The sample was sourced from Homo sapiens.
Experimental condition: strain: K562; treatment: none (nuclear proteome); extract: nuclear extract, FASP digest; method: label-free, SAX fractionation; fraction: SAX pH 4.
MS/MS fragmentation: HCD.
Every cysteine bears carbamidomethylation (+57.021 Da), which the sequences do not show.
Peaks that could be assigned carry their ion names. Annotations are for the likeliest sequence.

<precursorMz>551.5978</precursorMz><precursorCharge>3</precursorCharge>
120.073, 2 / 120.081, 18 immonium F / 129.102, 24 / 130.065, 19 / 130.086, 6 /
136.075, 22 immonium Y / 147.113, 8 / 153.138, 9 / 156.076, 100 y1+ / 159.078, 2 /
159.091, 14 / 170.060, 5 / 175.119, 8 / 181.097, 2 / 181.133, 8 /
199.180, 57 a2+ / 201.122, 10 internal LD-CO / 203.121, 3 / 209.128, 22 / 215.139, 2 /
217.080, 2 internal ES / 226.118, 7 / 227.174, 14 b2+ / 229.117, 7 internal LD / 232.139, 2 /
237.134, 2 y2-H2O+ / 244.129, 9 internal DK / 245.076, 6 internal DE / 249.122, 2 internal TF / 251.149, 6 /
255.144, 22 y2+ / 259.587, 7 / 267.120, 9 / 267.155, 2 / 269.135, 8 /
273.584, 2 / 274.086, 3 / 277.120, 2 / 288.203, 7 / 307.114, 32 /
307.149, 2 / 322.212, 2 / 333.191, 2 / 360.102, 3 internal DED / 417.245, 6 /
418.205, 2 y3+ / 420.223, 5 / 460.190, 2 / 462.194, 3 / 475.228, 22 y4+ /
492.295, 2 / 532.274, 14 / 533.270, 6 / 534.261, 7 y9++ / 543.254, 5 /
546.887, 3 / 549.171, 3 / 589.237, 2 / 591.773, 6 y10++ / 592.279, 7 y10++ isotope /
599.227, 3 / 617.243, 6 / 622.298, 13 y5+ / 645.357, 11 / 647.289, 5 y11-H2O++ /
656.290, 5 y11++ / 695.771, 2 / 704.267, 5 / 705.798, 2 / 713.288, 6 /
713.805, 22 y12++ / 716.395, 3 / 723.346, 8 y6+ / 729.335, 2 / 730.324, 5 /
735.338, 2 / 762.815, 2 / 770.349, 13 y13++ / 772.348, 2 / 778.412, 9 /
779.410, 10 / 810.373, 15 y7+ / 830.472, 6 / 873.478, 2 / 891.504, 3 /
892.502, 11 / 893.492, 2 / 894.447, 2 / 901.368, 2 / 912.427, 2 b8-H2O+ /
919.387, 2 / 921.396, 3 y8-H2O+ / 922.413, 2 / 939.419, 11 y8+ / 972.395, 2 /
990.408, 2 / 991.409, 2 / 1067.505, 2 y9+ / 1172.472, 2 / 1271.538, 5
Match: ILDEDKESTFGYVH (very high, 99%)
Elemental formula: C74H109N17O26
Precursor error: -0.8 ppm
Share of listed intensity explained: 51%
From protein: V-type proton ATPase catalytic subunit A (ATP6V1A, P38606)
Taxon: Homo sapiens
Neutral mass: 1651.772 Da
Residues whose order the peaks leave open: none